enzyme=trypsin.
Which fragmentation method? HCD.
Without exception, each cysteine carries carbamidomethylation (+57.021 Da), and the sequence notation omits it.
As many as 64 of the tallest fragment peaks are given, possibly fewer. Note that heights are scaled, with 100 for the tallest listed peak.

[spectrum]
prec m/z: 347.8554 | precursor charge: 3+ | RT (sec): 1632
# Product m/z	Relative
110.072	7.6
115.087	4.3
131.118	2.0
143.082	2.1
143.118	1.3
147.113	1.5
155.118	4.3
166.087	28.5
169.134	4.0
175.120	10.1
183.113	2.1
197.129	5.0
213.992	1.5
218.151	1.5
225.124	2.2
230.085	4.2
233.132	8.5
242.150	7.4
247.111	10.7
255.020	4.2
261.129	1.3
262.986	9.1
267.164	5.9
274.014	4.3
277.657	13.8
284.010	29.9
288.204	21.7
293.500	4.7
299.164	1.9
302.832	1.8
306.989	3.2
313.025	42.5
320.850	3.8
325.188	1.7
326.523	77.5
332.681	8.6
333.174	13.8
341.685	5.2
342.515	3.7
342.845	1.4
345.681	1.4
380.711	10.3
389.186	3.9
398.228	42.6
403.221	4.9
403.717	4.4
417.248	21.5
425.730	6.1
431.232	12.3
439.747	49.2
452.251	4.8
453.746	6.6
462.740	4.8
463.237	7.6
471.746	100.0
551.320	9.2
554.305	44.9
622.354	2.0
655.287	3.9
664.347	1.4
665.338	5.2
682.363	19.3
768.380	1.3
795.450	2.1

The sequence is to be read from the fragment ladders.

Precursor m/z 347.8554 at 3+ works out to 1040.544 Da neutral mass.

We read the y series from the C-terminus, starting from water plus a proton (19.018):
y1 175.120: +156.102 = R
y2 288.204: +113.084 = L/I
y3 417.248: +129.044 = E
y4 554.305: +137.057 = H
y5 682.363: +128.058 = Q
y6 795.450: +113.087 = L/I
Remainder from the last y ion to MH+: 246.10 = a gap that could be M(+15.99) + V

Sequence with mass gaps: (246.10 Da)LQHELR. Leu and Ile weigh the same, so both are written L.

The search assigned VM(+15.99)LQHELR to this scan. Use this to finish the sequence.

The gap of 246.10 is VM(+15.99), calculated 246.104.
Calculated mass 1040.544 Da; observed 1040.544 Da.

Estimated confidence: 0.99
Matched peaks: y(7)²⁺ (471.746), p-CH4SO³⁺ (326.523), y(7)-CH4SO²⁺ (439.747), y(4) (554.305), y(6)²⁺ (398.228), y(2) (288.204), y(3) (417.248), y(5) (682.363), y(5)-NH3²⁺ (333.174), y(4)²⁺ (277.657), b(2) (247.111), y(1) (175.120), y(5)-H2O²⁺ (332.681), int M(+15.99)L-CO (233.132), imm H (110.072), y(7)-NH3²⁺ (463.237), int LQ (242.150), y(5)-NH3 (665.338), y(5)²⁺ (341.685), y(7)-H2O²⁺ (462.740), int M(+15.99)LQ (389.186), b(2)-CH4SO (183.113), y(6) (795.450), int M(+15.99)L (261.129)